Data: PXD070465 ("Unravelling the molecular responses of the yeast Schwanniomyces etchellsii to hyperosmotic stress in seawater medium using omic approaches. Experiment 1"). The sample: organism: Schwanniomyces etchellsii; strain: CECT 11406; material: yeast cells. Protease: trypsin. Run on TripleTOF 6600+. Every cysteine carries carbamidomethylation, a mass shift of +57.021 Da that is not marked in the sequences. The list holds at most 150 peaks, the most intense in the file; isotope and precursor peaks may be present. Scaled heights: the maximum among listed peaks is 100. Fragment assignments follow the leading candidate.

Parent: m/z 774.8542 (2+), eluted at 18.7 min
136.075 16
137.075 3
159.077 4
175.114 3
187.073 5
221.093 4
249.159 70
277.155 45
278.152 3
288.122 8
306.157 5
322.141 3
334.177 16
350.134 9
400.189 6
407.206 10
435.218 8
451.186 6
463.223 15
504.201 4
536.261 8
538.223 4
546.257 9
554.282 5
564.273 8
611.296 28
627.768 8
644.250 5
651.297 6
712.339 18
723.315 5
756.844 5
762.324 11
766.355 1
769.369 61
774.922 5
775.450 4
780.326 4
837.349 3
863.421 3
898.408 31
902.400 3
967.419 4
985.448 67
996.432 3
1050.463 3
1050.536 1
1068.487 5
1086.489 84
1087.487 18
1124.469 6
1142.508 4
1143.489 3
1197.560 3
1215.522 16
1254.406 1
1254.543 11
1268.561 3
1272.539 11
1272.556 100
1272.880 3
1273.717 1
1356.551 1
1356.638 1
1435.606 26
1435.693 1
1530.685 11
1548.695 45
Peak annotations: 136.075 -> imm. Y, 159.077 -> GT internal, 187.073 -> GE internal, 221.093 -> YG internal, 249.159 -> a_2, 277.155 -> b_2, 306.157 -> y_2, 334.177 -> b_3, 350.134 -> YGE internal, 407.206 -> y_3, 451.186 -> YGET internal, 463.223 -> b_4, 536.261 -> y_4-18, 546.257 -> b_5-18, 554.282 -> y_4, 564.273 -> b_5, 611.296 -> y_5, 627.768 -> y_12-18^2, 651.297 -> b_6, 712.339 -> y_6, 762.324 -> b_7-18, 766.355 -> p-17^2, 769.369 -> y_7, 780.326 -> b_7, 837.349 -> b_8, 898.408 -> y_8, 967.419 -> y_9-18, 985.448 -> y_9, 1068.487 -> y_10-18, 1086.489 -> y_10, 1087.487 -> y_10 M+1, 1124.469 -> b_11-18, 1142.508 -> b_11, 1215.522 -> y_11, 1254.543 -> y_12-18, 1272.556 -> y_12, 1356.551 -> b_13-18, 1435.606 -> y_13, 1548.695 -> p
Best candidate: LYGETSEGTGFTMR
P(correct): 99%
Modified residues: none
Molecular formula: C66H101N17O24S
Calculated monoisotopic mass: 1547.6926 Da
Bonds covered: 12 of 13
Measured neutral mass: 1547.694 Da
Order taken from the database: M13-R14